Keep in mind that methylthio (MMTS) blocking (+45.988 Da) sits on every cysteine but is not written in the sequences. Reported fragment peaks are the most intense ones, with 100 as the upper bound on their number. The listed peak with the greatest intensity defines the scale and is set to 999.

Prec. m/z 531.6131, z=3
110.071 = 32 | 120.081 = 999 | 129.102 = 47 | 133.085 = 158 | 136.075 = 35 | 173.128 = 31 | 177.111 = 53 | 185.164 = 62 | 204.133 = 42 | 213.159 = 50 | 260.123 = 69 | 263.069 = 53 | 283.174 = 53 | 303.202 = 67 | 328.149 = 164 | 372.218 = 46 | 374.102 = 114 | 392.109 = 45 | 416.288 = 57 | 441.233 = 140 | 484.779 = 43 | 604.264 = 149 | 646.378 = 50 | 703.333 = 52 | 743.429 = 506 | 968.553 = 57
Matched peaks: Imm-F at 120.081; y7 at 743.429; PTE internal at 328.149; b5 at 604.264; PTEI internal at 441.233; EDM(ox)-H2O internal at 374.102; y3 at 303.202; a2 at 185.164; y4 at 416.288; DM(ox) internal at 263.069; b6 at 703.333; y6 at 646.378; b2 at 213.159; y1-H2O at 129.102; y7²⁺ at 372.218; EDM(ox) internal at 392.109; y2 at 204.133
Proposed peptide: VLEDM(ox)VFPTEIVGK, 0.99
Modified residues: oxidation on M5
Precursor error: +0.5 ppm
Intensity explained: 83%
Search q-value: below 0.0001
Protein match: Small ribosomal subunit protein eS7B (RPS7B, P48164)
Taxon: Saccharomyces cerevisiae
Measured neutral mass: 1591.817 Da
Order not shown by the fragments: V1-L2, E3-M5, T9-E10, G13-K14

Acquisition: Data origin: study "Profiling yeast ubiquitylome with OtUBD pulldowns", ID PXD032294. Species of origin: Saccharomyces cerevisiae. Conditions of this sample: material: whole cell lysate, affinity pulldown eluate; medium: YPD; time: mid-exponential phase. The digest was prepared with trypsin. Data acquired on Q Exactive.